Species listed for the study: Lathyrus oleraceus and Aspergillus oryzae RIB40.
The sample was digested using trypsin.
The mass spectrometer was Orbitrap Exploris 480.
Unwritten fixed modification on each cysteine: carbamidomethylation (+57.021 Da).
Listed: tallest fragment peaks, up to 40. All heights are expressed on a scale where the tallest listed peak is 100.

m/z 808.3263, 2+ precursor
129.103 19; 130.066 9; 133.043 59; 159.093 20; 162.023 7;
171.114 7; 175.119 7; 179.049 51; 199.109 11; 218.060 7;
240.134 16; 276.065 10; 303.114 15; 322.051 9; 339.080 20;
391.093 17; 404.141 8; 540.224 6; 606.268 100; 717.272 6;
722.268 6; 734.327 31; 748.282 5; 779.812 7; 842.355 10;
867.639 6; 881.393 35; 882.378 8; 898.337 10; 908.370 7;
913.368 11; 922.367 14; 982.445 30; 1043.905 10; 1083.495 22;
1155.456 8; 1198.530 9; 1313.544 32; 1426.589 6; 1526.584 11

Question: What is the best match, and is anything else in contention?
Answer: AACDDTTFQPCSSR [secure]

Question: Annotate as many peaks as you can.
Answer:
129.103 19 ?; 130.066 9 ?; 133.043 59 imm(C(cam)); 159.093 20 ?; 162.023 7 ?;
171.114 7 ?; 175.119 7 y1; 179.049 51 ?; 199.109 11 ?; 218.060 7 ?;
240.134 16 ?; 276.065 10 internal-CD; 303.114 15 b3; 322.051 9 ?; 339.080 20 ?;
391.093 17 internal-CDD; 404.141 8 ?; 540.224 6 ?; 606.268 100 y5; 717.272 6 ?;
722.268 6 ?; 734.327 31 y6; 748.282 5 ?; 779.812 7 ?; 842.355 10 ?;
867.639 6 ?; 881.393 35 y7; 882.378 8 ?; 898.337 10 ?; 908.370 7 ?;
913.368 11 ?; 922.367 14 ?; 982.445 30 y8; 1043.905 10 ?; 1083.495 22 y9;
1155.456 8 ?; 1198.530 9 y10; 1313.544 32 y11; 1426.589 6 ?; 1526.584 11 y13-H2O

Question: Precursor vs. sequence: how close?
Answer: The calculated m/z is 808.3274, so the error is -1.4 ppm.

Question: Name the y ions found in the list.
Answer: y1, y5, y6, y7, y8, y9, y10 and y11.

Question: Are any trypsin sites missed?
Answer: Zero.